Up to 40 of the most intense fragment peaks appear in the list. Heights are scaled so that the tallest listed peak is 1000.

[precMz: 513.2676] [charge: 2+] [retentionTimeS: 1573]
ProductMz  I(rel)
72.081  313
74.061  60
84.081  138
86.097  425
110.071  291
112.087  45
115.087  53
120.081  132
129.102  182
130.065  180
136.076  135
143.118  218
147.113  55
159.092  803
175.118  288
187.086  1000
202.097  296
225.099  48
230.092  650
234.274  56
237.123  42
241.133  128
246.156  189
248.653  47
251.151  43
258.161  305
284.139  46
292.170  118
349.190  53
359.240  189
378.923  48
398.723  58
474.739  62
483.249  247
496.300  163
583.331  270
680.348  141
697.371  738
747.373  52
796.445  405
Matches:
1. [+43.0058]-WVNSHLAR 99%
Modifications: carbamylation on the N-terminus | Error: +0.4 ppm | Explained intensity: 64% | Bond coverage: 7 of 7 | Residues the ladder does not order: none
Fragment assignments: imm V = 72.081 | imm L/I = 86.097 | imm H = 110.071 | imm R-NH3 = 112.087 | imm W = 159.092 | y1 = 175.118 | a1 = 202.097 | int. SH = 225.099 | b1 = 230.092 | y2 = 246.156 | y4^2 = 248.653 | int. HL = 251.151 | y5^2 = 292.170 | y6^2 = 349.190 | y3 = 359.240 | y7^2 = 398.723 | y4 = 496.300 | y5 = 583.331 | y6-NH3 = 680.348 | y6 = 697.371 | y7 = 796.445

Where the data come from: Origin (species): Homo sapiens. The sample: material: lung tissue; clinical group: adjacent non-tumor lung; method: label-free LC-MS/MS, Q Exactive, basic reversed-phase fractionation; fraction: bRPLC fraction 07. Protein cleavage by trypsin. The peptide ions were fragmented by HCD.